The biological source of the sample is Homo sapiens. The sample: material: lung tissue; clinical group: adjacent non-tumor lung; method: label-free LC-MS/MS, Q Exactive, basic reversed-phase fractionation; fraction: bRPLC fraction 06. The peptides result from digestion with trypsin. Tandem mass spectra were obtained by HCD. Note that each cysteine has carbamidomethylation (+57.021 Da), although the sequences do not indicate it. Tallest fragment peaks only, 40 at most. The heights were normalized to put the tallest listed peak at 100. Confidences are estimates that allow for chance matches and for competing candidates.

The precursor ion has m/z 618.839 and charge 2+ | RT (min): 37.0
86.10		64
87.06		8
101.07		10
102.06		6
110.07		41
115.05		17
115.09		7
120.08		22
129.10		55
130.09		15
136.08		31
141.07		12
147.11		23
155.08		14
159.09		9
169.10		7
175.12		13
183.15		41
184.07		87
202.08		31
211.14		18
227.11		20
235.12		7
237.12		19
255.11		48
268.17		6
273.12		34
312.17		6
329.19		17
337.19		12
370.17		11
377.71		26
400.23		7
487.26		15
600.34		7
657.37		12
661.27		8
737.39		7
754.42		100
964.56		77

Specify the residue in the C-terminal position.
Arginine, written R.

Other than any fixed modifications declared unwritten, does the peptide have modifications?
Yes, this peptide has carbamylation on the N-terminus.

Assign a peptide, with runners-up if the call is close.
[+43.0058]-ASAPLPGLSAPGR
Confidence in the match: 0.99
Other candidates: none found

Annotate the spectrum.
y1 175.12 | y3 329.19 | y4 400.23 | y5 487.26 | y6 600.34 | y7 657.37 | y8 754.42 | y8++ 377.71 | y10 964.56 | b1 115.05 | b2 202.08 | b3 273.12 | b4 370.17 | y3-NH3 312.17 | y8-NH3 737.39 | b2-H2O 184.07 | b3-H2O 255.11 | a1 87.06 | int. PG 155.08 | int. AP 169.10 | int. PL-CO 183.15 | int. PL 211.14 | int. LPG 268.17 | imm L/I 86.10

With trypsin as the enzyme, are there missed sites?
No, none.

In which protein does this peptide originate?
Heat shock protein beta-6 (HSPB6, O14558), residues 15 to 27.